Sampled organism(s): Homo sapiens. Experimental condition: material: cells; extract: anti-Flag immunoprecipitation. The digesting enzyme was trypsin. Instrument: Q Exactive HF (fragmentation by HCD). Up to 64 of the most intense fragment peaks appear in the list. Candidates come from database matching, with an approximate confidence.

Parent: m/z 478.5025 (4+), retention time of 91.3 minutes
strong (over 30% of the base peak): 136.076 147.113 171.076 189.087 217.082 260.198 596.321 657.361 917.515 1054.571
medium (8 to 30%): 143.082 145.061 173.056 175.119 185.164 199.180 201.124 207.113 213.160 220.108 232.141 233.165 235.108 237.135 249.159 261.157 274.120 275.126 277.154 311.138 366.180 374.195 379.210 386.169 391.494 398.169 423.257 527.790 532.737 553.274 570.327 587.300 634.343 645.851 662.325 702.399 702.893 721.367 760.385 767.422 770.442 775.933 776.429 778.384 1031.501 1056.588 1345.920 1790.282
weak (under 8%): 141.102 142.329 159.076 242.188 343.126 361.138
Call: TDGSFLVHHFLSFYLK (prob. 99%)
Mods: none | Explained intensity: 74% | Bond coverage: 13 of 15 | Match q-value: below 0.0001 | Order taken from the database: T1-D2, G3-S4
Matched peaks:
* 136.076 = imm. Y
* 145.061 = internal-GS
* 147.113 = y1
* 173.056 = internal-DG
* 185.164 = internal-LV-CO
* 189.087 = a2
* 201.124 = internal-LS
* 207.113 = internal-SF-CO
* 213.160 = internal-LV
* 217.082 = b2
* 233.165 = internal-FL-CO
* 235.108 = internal-SF
* 237.135 = internal-VH
* 242.188 = y2-H2O
* 260.198 = y2
* 261.157 = internal-FL
* 275.126 = internal-HH
* 277.154 = y4-NH3++
* 311.138 = internal-FY
* 343.126 = b4-H2O
* 361.138 = b4
* 374.195 = internal-VHH
* 398.169 = internal-SFY
* 423.257 = y3
* 527.790 = y8++
* 570.327 = y4
* 596.321 = y9++
* 645.851 = y10++
* 657.361 = y5
* 662.325 = b12-H2O++
* 702.399 = y11++
* 767.422 = y12-NH3++
* 770.442 = y6
* 775.933 = y12++
* 776.429 = y12++ isotope
* 917.515 = y7
* 1054.571 = y8